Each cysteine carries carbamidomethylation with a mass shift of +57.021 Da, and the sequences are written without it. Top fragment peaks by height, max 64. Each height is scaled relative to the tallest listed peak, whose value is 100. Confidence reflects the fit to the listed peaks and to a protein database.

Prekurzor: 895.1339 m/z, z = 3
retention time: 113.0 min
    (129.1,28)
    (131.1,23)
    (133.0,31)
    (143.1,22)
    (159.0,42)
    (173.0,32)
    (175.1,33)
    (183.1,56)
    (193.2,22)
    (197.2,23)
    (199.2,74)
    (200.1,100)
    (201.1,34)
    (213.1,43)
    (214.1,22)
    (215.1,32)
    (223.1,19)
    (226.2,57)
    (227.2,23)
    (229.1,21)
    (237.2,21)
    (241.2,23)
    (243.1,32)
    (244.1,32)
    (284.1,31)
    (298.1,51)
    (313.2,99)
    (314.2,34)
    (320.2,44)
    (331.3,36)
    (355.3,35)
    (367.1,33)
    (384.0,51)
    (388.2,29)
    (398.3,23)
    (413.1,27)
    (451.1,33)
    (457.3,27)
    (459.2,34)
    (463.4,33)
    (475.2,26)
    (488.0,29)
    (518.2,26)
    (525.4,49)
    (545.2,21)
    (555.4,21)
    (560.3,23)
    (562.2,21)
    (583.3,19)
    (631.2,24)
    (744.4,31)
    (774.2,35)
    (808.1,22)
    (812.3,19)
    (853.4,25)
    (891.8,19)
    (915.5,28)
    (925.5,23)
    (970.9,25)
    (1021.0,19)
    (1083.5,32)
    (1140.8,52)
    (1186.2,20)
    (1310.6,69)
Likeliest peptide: AQLAFGEIMELAVGLGGTITGEHGVGR
Match confidence: highly likely
Modifications: none
Elemental formula: C117H191N33O37S
Intensity explained: 29%
Backbone bonds with an ion: 11 of 26
Observed mass: 2682.380 Da
Peak labels: {"175.1": "y1", "331.3": "y3", "388.2": "y4", "525.4": "y5", "812.3": "y8", "925.5": "y9", "463.4": "y9^2+", "1083.5": "y11", "1140.8": "y12", "1310.6": "y14", "1186.2": "y24^2+", "200.1": "b2", "313.2": "b3", "560.3": "a6"}

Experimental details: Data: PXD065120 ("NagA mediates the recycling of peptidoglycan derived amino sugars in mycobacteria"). The origin of the sample is Mycolicibacterium smegmatis. Recorded for this sample: material: whole cells; medium: Middlebrook 7H9; time: mid-exponential phase (OD600 0.8); genotype: wild type. Enzymatic digestion was performed using trypsin. Recorded on Orbitrap Fusion. Expect fragment mass errors of up to 0.5 m/z.